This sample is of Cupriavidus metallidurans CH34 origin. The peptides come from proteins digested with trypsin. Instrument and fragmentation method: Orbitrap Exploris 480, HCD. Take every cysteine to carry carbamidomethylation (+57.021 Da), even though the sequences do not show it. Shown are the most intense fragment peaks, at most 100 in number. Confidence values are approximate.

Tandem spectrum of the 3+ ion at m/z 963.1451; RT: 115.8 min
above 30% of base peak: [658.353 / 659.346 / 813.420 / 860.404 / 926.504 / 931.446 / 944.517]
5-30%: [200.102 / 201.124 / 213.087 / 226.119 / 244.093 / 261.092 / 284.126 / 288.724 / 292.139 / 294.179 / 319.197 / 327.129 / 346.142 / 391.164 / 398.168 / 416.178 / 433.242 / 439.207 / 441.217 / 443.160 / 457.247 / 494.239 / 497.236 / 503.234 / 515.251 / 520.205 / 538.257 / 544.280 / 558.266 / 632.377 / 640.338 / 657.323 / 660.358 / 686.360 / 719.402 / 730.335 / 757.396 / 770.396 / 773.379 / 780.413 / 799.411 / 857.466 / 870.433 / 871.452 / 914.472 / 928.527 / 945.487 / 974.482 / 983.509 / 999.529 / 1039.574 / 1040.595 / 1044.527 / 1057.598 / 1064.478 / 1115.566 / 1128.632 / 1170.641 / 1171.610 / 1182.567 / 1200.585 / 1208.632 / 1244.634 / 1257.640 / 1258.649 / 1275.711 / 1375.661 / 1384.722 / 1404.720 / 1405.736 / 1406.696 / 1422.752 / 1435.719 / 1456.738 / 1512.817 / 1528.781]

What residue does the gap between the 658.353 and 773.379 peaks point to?
The interval measures 115.026 and matches aspartate (D), residue mass 115.027.

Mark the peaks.
201.124 -> y2-NH3 | 213.087 -> b2-H2O | 319.197 -> y3 | 327.129 -> b3-H2O | 398.168 -> b4-H2O | 416.178 -> b4 | 433.242 -> y5 | 497.236 -> b5-H2O | 515.251 -> b5 | 544.280 -> y6-NH3 | 640.338 -> y7-H2O | 658.353 -> y7 | 773.379 -> y8 | 813.420 -> b15-H2O²⁺ | 860.404 -> y9 | 871.452 -> b8 | 931.446 -> y10 | 1044.527 -> y11 | 1115.566 -> y12 | 1182.567 -> b11-H2O | 1200.585 -> b11 | 1244.634 -> y13 | 1375.661 -> y14 | 1384.722 -> b13

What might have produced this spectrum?
ETNAVLKDPTMIAQMEALASDPQGGTAK
Est. probability: 99%